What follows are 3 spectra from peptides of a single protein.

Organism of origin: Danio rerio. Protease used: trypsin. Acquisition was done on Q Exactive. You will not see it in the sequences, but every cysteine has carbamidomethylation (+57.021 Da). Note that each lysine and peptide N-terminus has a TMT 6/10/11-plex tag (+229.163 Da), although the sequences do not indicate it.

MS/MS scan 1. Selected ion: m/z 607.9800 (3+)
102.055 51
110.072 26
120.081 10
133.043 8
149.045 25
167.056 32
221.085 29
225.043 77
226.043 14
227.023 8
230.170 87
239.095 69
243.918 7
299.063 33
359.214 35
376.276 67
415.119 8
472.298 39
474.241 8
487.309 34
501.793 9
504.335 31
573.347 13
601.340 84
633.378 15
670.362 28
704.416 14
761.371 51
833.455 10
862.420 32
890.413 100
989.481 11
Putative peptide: ELECEVEAEQK
Chance of being right: 99%
Ions assigned: {"376.28": "y1", "504.34": "y2", "633.38": "y3", "704.42": "y4", "833.46": "y5", "359.21": "b1", "472.30": "b2", "601.34": "b3", "761.37": "b4", "890.41": "b5", "989.48": "b6", "487.31": "y2-NH3", "573.35": "a3", "862.42": "a5", "102.06": "Imm-E", "133.04": "Imm-C(cam)", "230.17": "intact tag"}

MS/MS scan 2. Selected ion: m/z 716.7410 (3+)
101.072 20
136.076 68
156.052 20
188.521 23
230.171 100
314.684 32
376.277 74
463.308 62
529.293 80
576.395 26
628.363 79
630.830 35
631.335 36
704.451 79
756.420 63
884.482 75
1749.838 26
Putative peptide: GQNVQQVNYAIGALSK
Chance of being right: 99%
Ions assigned: {"376.28": "y1", "463.31": "y2", "576.40": "y3", "704.45": "y5", "529.29": "b3", "628.36": "b4", "756.42": "b5", "884.48": "b6", "101.07": "Imm-Q", "136.08": "Imm-Y", "230.17": "intact tag"}

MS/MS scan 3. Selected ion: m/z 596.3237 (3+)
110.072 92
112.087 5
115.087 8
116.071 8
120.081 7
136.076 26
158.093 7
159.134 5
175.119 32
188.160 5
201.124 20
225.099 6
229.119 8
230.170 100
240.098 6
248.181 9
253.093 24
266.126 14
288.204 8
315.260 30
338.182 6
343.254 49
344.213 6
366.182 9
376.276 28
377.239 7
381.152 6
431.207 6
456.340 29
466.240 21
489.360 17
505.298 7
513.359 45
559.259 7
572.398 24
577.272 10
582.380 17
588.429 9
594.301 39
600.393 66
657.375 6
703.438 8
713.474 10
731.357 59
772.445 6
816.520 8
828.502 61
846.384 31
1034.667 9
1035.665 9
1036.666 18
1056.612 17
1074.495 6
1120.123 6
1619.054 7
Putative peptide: LLGSLDIDHQQYR
Chance of being right: 99%
Ions assigned: {"175.12": "y1", "338.18": "y2", "466.24": "y3", "594.30": "y4", "731.36": "y5", "366.18": "y5++", "846.38": "y6", "1074.50": "y8", "343.25": "b1", "456.34": "b2", "513.36": "b3", "600.39": "b4", "713.47": "b5", "828.50": "b6", "1056.61": "b8", "158.09": "y1-NH3", "577.27": "y4-NH3", "582.38": "b4-H2O", "315.26": "a1", "572.40": "a4", "201.12": "int(SL)", "225.10": "int(DH-CO)", "229.12": "int(LD)", "253.09": "int(DH)", "266.13": "int(HQ)", "381.15": "int(DHQ)", "110.07": "Imm-H", "112.09": "Imm-R-NH3", "136.08": "Imm-Y", "230.17": "intact tag"}

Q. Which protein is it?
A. Myosin heavy chain 7-like isoform X1 (myh7l, A0AC58H620).